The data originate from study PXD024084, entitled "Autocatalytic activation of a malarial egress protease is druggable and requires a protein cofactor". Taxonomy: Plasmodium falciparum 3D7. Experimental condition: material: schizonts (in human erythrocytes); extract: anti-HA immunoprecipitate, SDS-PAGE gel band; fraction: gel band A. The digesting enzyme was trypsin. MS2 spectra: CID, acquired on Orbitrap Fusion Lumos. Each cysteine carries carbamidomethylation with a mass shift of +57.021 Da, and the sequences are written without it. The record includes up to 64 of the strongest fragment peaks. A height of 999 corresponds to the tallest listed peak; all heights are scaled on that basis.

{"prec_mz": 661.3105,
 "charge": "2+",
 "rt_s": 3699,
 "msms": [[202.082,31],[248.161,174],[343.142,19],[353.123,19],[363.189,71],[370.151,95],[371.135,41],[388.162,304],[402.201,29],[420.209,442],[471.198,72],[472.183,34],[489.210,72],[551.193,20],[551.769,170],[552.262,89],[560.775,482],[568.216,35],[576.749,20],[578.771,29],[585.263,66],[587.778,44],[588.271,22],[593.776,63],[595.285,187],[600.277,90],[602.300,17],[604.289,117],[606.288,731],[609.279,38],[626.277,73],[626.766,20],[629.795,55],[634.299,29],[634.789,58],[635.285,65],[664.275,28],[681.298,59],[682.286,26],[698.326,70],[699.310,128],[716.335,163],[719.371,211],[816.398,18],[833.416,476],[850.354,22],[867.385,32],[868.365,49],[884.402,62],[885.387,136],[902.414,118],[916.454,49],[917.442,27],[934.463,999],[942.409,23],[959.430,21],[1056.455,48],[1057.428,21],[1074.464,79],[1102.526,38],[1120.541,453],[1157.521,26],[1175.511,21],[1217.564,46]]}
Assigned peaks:
* 202.08 = b2
* 248.16 = y2
* 363.19 = y3
* 370.15 = b3-H2O
* 371.14 = b3-NH3
* 388.16 = b3
* 402.20 = y4-H2O
* 420.21 = y4
* 471.20 = b4-H2O
* 472.18 = b4-NH3
* 489.21 = b4
* 551.77 = y9-H2O++
* 552.26 = y9-NH3++
* 560.78 = y9++
* 588.27 = y5-H2O
* 595.29 = y10-H2O++
* 604.29 = y10++
* 606.29 = y5
* 698.33 = b6-H2O
* 699.31 = b6-NH3
* 716.34 = b6
* 719.37 = y6
* 833.42 = y7
* 884.40 = b7-H2O
* 885.39 = b7-NH3
* 902.41 = b7
* 916.45 = y8-H2O
* 917.44 = y8-NH3
* 934.46 = y8
* 942.41 = b8-NH3
* 959.43 = b8
* 1056.46 = b9-H2O
* 1057.43 = b9-NH3
* 1074.46 = b9
* 1102.53 = y9-H2O
* 1120.54 = y9
* 1175.51 = b10
Suggested sequence: NSWTNLWGDTK
Certainty: high
Formula: C59H84N16O19 | Calculated monoisotopic mass: 1320.6099 Da | Matched intensity: 86% | Cleavages seen: 10 of 10 | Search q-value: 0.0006 | Protein match: Serine-repeat antigen protein 6 (SERA6, Q9TY96) | Protein positions: 725-735 | Observed mass: 1320.606 Da | Specificity: one end was not made by the enzyme